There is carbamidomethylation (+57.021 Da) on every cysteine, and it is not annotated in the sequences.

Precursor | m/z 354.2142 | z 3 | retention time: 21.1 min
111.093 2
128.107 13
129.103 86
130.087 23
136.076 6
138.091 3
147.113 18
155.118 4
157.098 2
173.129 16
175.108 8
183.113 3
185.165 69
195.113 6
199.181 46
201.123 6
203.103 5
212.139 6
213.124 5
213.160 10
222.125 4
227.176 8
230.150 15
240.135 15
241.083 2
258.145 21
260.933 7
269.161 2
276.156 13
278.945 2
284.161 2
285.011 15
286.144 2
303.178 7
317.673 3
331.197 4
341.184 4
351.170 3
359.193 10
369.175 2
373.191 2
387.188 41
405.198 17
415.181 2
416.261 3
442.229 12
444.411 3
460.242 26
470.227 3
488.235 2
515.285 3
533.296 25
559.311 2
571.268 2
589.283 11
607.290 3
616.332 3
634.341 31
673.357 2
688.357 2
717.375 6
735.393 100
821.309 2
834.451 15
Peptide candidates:
- LLVTTKEEK - 99%
PTMs: none | Monoisotopic mass: 1059.6176 Da | Intensity explained: 79% | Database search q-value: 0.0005 | Protein match: Outer membrane protein beta-barrel domain-containing protein (HMPREF9195_01351, A0AA87NQJ1) | Neutral mass: 1059.621 Da
Peak labels:
y1-H2O: 129.103
y1-NH3: 130.087
y1: 147.113
int VT-CO: 173.129
int VT-H2O: 183.113
int LV-CO: 185.165
a2: 199.181
int VT: 201.123
y3++: 203.103
int TK-H2O: 212.139
int LV: 213.160
b2: 227.176
int TK: 230.150
y2-H2O: 258.145
y2: 276.156
y5++: 317.673
int TTK: 331.197
y6-H2O++: 359.193
y3-H2O: 387.188
y3: 405.198
int TTKE: 460.242
int TKEE: 488.235
y4-H2O: 515.285
y4: 533.296
y5-H2O: 616.332
y5: 634.341
y6-H2O: 717.375
y6: 735.393
y7: 834.451

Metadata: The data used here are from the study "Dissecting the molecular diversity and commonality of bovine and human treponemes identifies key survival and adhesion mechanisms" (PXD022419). Sample conditions: material: cell pellet. Cleavage enzyme: trypsin. Instrument | Q Exactive.